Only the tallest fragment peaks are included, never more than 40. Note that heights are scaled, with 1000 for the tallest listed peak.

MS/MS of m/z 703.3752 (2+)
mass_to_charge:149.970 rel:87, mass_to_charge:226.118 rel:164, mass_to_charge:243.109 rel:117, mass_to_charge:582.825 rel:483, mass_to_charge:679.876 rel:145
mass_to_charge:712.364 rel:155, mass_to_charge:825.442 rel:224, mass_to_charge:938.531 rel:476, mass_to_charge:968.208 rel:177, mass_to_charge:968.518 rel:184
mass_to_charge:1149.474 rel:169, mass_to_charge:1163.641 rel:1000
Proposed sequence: NQPQLISTTFTR (confidence 90%)
Modifications: none
Chemical formula: C61H100N18O20
Precursor mass error: -0.2 ppm
Share of listed intensity explained: 63%
Bonds covered: 4 of 11
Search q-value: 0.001
Organism: Spironucleus salmonicida
Order not fixed by the main ion series: N1-Q2, P3-Q4, S7-R12
Interpreted peaks:
- 712.364: y6
- 825.442: y7
- 938.531: y8
- 1163.641: y10
- 243.109: b2
- 226.118: QP internal

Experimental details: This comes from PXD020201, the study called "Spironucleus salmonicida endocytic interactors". The sample was prepared from Spironucleus salmonicida. Recorded for this sample: extract: native anti-HA co-immunoprecipitation eluate. The protein sample was treated with trypsin for digestion. Instrument for these spectra: Orbitrap Fusion Lumos.